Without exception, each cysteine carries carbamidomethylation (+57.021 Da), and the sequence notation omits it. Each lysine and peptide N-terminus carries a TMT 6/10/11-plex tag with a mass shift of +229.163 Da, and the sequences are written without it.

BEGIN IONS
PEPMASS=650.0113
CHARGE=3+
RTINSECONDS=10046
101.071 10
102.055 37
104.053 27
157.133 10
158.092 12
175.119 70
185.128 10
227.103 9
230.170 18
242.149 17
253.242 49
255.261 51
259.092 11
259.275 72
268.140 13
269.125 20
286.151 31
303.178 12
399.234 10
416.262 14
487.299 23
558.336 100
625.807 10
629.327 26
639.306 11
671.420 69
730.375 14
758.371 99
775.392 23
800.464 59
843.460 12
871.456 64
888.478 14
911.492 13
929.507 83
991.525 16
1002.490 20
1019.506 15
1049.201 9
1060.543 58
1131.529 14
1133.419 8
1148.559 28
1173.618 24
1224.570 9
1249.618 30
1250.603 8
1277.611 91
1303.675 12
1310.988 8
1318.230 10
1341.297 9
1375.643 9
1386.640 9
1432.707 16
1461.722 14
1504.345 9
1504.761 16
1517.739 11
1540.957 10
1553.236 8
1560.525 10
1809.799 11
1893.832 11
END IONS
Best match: MREELMEELAALQR
Probability: 0.99
PTMs: only the fixed ones; Molecular formula: C79[13C]4H143N22[15N]O26S2; Calculated monoisotopic mass: 1947.0121 Da; Mass error: +0.0 ppm; Explained intensity: 71%; Backbone bonds with an ion: 10 of 13; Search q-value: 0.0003; Taxon: Mytilus galloprovincialis; Neutral mass: 1947.012 Da; Residues whose order the peaks leave open: M1-E4
Peak annotations: 175.119: y1, 303.178: y2, 416.262: y3, 487.299: y4, 558.336: y5, 671.420: y6, 800.464: y7, 929.507: y8, 1060.543: y9, 1173.618: y10, 775.392: b4, 888.478: b5, 1148.559: b7, 1277.611: b8, 639.306: b8^2, 1461.722: b10, 158.092: y1-17, 286.151: y2-17, 399.234: y3-17, 911.492: y8-18, 629.327: b3-17, 758.371: b4-17, 871.456: b5-17, 1002.490: b6-17, 1131.529: b7-17, 1249.618: a8, 157.133: internal-LA-28, 185.128: internal-LA, 242.149: internal-LQ, 259.092: internal-EE, 101.071: imm. Q, 102.055: imm. E, 104.053: imm. M, 230.170: whole tag

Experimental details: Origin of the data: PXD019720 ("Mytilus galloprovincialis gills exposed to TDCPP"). Sample from Mytilus galloprovincialis. Recorded for this sample: run type: fraction series; material: gills; mixed conditions: control, solvent control (acetone) and TDCPP 10 µg/L at 7 and 28 days; extract: high pH reversed-phase peptide fraction; fraction: fraction 4. Digestion protease: trypsin. Analysis was carried out on LTQ Orbitrap Elite.